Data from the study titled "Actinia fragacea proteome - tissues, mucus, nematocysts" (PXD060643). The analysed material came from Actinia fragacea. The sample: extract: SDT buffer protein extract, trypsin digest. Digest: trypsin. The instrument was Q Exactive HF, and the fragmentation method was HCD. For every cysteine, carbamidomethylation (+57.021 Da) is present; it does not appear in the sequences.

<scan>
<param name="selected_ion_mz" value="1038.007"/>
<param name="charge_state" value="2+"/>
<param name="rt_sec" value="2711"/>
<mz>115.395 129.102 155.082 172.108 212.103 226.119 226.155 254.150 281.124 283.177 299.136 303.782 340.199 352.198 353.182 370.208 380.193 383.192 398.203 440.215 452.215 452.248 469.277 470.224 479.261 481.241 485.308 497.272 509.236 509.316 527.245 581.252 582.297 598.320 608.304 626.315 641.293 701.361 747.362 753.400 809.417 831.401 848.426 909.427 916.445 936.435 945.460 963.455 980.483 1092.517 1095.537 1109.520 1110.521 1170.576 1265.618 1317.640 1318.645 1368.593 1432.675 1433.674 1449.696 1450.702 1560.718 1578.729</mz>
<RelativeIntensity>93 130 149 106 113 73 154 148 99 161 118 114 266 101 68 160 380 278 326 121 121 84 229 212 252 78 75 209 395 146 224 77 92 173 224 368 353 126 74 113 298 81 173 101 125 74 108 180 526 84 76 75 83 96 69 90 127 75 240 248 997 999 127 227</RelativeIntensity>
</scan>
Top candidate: VSGPGVEPSGVEPNKPTYFN 90%
Chemical formula: C93H139N23O31
Theoretical neutral mass: 2074.0007 Da
Matched intensity: 74%
Bonds covered: 8 of 19
Precursor neutral mass: 2073.999 Da
Residues whose order the peaks leave open: V1-G3, P4-G5, P8-S9, G10-V11, P13-K15, P16-N20
Fragment matches:
internal-GP 155.082
internal-PN 212.103
b3-H2O 226.119
internal-KP 226.155
internal-PGV 254.150
internal-SGPG 299.136
internal-PNK 340.199
a5 370.208
b5-H2O 380.193
internal-PGVE 383.192
b5 398.203
internal-VEPN 440.215
a6 469.277
internal-PSGVE 470.224
b6-H2O 479.261
b6 497.272
internal-PTYF 509.236
a7 598.320
b7-H2O 608.304
b7 626.315
y5 641.293
internal-PNKPTY 701.361
y17^2+ 916.445
y18-NH3^2+ 936.435
y8-NH3 963.455
y8 980.483
b12 1095.537
y9 1109.520
y9 isotope 1110.521
y11 1265.618
y13-NH3 1432.675
y13-NH3 isotope 1433.674
y13 1449.696
y13 isotope 1450.702
y14-H2O 1560.718
y14 1578.729